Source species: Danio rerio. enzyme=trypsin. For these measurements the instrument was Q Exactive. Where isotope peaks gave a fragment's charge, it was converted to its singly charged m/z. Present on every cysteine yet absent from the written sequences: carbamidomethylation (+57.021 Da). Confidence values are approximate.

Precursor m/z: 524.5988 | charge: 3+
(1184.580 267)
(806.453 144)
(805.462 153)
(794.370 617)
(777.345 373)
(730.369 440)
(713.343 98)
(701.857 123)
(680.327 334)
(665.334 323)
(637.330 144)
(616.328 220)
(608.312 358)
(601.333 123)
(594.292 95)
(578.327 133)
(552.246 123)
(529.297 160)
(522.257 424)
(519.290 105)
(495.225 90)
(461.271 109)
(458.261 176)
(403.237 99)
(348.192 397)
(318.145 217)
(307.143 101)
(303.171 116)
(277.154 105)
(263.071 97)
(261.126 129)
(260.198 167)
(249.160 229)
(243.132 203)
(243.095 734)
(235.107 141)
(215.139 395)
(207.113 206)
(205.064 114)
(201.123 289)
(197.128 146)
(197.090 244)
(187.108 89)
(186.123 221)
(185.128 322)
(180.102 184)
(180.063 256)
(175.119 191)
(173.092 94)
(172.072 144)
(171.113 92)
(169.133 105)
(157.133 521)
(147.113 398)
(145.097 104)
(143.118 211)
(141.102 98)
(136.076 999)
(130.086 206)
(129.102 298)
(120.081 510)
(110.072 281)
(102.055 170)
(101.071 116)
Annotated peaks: y1 +K = 147.11 | y2 +L = 260.20 | y4 +DM[+15.9949] = 522.26 | y6 +SA = 680.33 | y7 +N = 794.37 | b2 +IA = 185.13 | b3 +Y = 348.19 | b4 +L = 461.27 | b5 +M[+15.9949] = 608.31 | b6 +G = 665.33 | y1-18 = 129.10 | y1-17 = 130.09 | y4-64 = 458.26 | y5-64 = 529.30 | y6-64 = 616.33 | y7-64 = 730.37 | y7-17 = 777.35 | b6-64 = 601.33 | a2 = 157.13 | internal-LM[+15.9949]G = 318.15 | internal-AYLM[+15.9949] = 495.23 | imm(Y) = 136.08
Proposed sequence: IAYLM[+15.9949]GLNSADM[+15.9949]LK
Probability correct: 99%
Elemental formula: C68H114N16O22S2
Monoisotopic mass: 1570.7735 Da
Error: +0.7 ppm
Intensity explained: 49%
Bonds covered: 10 of 13
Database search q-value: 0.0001
Observed mass: 1570.775 Da
Order not fixed by the main ion series: I1-A2, S9-A10, D11-M12